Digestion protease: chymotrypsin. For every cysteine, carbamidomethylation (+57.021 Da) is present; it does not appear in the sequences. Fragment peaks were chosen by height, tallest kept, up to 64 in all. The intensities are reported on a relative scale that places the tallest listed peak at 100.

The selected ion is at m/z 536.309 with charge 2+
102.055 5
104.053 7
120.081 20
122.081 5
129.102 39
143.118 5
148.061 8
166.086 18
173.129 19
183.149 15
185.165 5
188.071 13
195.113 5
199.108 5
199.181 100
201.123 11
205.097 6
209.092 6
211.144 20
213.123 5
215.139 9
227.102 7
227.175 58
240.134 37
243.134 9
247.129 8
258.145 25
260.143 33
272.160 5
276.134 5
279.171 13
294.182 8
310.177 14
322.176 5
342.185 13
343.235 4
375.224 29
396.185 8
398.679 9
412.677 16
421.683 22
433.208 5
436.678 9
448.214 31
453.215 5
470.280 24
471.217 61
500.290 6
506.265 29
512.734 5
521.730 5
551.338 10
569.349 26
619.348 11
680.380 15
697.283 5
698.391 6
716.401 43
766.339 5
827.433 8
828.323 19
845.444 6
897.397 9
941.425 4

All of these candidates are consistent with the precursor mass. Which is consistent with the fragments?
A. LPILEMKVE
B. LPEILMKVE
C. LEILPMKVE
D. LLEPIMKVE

Best fit: D
b and y ions matched to peaks: 5 for A, 7 for B, 6 for C and 9 for D.

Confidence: 99%
Fragment assignments: y1 (148.061); y2 (247.129); y3 (375.224); y4 (506.265); y5 (619.348); y5++ (310.177); y6 (716.401); y7 (845.444); b2 (227.175); y6-H2O (698.391); y7-H2O (827.433); a2 (199.181); int PIM (342.185); int PIMK (470.280); int PIMKV (569.349); immonium E (102.055); immonium M (104.053)